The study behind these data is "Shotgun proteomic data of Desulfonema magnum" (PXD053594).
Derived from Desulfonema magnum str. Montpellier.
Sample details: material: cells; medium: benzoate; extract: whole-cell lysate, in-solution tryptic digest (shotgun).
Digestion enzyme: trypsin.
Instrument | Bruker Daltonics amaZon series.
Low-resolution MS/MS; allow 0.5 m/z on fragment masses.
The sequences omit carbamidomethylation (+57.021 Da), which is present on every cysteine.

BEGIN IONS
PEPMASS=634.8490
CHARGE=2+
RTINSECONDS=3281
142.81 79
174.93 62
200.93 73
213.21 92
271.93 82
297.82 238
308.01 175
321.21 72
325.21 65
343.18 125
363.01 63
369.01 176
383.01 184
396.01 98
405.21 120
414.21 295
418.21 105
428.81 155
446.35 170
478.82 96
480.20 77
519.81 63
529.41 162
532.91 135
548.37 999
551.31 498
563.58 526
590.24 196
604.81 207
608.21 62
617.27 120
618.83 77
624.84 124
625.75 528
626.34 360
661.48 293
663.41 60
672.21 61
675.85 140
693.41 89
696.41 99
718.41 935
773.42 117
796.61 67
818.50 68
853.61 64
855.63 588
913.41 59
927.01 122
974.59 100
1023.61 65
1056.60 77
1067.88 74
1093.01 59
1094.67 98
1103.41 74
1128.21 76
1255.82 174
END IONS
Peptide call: AAAEAHGLPLYR - firm, 99%
Theoretical neutral mass: 1267.6673 Da
Explained intensity: 54%
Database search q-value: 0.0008
Species: Desulfonema magnum
Stretches of unproven order: A3-E4, L10-Y11
Ion assignments: y4+ (548.37) | y5+ +L (661.48) | y6+ +G (718.41) | y7+ +H (855.63) | y10++ +AEA (563.58) | b4+ (343.18) | b5+ +A (414.21) | b6+ +H (551.31) | b7+ +G (608.21) | b9+ +LP (818.50) | b11+ +LY (1094.67) | y2-NH3+ (321.21) | b4-H2O+ (325.21) | b7-H2O+ (590.24) | b10-H2O+ (913.41) | a8+ (693.41) | precursor-H2O++ (625.75)